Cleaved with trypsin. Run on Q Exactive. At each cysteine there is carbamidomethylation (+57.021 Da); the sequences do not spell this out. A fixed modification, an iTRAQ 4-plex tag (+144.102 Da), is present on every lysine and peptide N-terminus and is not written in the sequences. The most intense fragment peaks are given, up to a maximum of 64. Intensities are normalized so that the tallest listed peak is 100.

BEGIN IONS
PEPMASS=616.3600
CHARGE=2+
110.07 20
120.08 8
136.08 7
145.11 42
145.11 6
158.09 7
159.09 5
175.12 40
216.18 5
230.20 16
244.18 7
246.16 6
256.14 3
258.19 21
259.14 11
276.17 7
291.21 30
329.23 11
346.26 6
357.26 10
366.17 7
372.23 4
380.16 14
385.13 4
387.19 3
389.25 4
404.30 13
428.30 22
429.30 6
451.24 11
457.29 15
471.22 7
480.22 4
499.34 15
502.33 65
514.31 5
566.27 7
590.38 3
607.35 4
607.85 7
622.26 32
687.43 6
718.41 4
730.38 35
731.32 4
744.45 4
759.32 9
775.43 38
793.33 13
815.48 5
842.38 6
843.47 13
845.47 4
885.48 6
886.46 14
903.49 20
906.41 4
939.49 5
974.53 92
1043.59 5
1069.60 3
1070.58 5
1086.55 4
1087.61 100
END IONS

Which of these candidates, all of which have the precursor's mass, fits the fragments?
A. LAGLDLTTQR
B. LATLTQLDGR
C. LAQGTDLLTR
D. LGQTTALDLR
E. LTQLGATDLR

C (LAQGTDLLTR). Count the b and y ions that match: 6 for A, 5 for B, 14 for C, 3 for D and 3 for E.

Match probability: 99%
Peak identities: y(1) = 175.12, y(2) = 276.17, y(3) = 389.25, y(4) = 502.33, y(6) = 718.41, y(7) = 775.43, y(8) = 903.49, y(9) = 974.53, b(1) = 258.19, b(2) = 329.23, b(3) = 457.29, b(4) = 514.31, b(6) = 730.38, b(7) = 843.47, y(1)-NH3 = 158.09, y(2)-NH3 = 259.14, y(3)-NH3 = 372.23, y(8)-H2O = 885.48, y(8)-NH3 = 886.46, a(1) = 230.20, a(3) = 429.30, p-H2O²⁺ = 607.35, p-NH3²⁺ = 607.85, internal GTDL = 387.19, cleaved tag = 145.11